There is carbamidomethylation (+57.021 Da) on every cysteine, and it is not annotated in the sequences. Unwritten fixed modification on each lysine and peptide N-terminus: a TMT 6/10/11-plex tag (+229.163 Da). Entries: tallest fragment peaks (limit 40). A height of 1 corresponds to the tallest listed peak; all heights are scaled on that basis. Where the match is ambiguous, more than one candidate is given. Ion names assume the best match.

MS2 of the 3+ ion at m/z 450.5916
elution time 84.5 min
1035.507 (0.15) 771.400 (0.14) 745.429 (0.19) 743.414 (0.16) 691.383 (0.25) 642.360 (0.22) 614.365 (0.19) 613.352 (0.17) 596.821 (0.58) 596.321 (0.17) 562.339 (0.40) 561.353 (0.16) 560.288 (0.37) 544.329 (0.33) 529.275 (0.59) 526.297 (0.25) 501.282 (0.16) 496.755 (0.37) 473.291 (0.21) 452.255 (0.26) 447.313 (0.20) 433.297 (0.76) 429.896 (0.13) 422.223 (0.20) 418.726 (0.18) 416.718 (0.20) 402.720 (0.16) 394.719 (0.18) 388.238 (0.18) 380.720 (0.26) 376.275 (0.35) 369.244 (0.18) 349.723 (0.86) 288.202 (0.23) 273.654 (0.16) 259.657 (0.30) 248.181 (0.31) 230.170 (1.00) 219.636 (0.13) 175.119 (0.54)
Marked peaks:
230.170	intact tag
433.297	y2
529.275	b2-NH3
562.339	y3
376.275	y1
544.329	y3-H2O
691.383	y4
642.360	b3-NH3
394.719	b4++
273.654	b2++
771.400	b4-NH3
Top candidate: RCLEEGK
Assignment confidence: 0.99
Modified residues: only the fixed ones
Precursor mass error: -0.7 ppm
Intensity explained: 37%
Backbone bonds with an ion: 5 of 6
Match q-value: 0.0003
Organism: Homo sapiens
Precursor neutral mass: 1348.753 Da
Residues whose order the peaks leave open: R1-C2

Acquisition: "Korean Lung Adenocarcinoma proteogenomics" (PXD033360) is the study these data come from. This one is from Homo sapiens. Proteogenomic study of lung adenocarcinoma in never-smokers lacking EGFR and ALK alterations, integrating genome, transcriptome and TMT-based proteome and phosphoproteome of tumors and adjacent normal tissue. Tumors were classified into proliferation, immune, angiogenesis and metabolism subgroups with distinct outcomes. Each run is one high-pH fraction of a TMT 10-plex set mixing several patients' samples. Experimental condition: material: lung tissue; clinical group: never-smoker lung adenocarcinoma without EGFR or ALK alteration; extract: tryptic peptides, high-pH reversed-phase fraction, global proteome; fraction: 11. The digestion used trypsin. MS2 spectra: HCD, acquired on Q Exactive.